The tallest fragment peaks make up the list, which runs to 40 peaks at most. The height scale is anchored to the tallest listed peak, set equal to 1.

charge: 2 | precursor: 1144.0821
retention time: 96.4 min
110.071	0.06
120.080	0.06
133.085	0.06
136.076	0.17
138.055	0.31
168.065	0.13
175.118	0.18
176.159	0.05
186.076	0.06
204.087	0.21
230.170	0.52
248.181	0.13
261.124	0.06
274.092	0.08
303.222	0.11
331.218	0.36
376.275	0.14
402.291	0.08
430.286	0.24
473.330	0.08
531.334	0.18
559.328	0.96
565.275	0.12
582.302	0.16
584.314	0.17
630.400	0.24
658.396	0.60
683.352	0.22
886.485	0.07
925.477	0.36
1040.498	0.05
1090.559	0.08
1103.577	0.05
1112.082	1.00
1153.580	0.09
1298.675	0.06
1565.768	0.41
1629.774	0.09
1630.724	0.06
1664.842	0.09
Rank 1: (+229.16)-TVEVPMM(+15.99)TLDLETPYFR, 90% or (+229.16)-TVEVPM(+15.99)MTLDLETPYFR, 10%
Share of listed intensity explained: 79% | Bond coverage: 11 of 16 | Observed mass: 2286.150 Da
Matched peaks, taking the likeliest candidate: 1112.082 = p-CH4SO^2+, 559.328 = b3, 658.396 = b4, 230.170 = cleaved tag, 1565.768 = y13-CH4SO, 331.218 = b1, 925.477 = y7, 630.400 = a4, 430.286 = b2, 683.352 = y5, 175.118 = y1, 531.334 = a3, 136.076 = Y immonium, 582.302 = y4, 565.275 = y4-NH3, 303.222 = a1, 1153.580 = y9, 1629.774 = y13, 1664.842 = y14-CH4SO, 402.291 = a2, 886.485 = b6, 261.124 = internal-PY, 120.080 = F immonium, 1040.498 = y8

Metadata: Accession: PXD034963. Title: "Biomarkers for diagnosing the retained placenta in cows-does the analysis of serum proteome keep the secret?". Species of origin: Bos taurus. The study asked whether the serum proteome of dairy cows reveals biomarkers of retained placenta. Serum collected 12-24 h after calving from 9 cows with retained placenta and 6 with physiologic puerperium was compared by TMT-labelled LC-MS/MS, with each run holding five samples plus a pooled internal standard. The sample: material: serum; time: 12-24 h after calving; mixed groups: retained placenta and physiologic puerperium samples plus pooled internal standard. The digesting enzyme was trypsin. Acquisition was done on Q Exactive.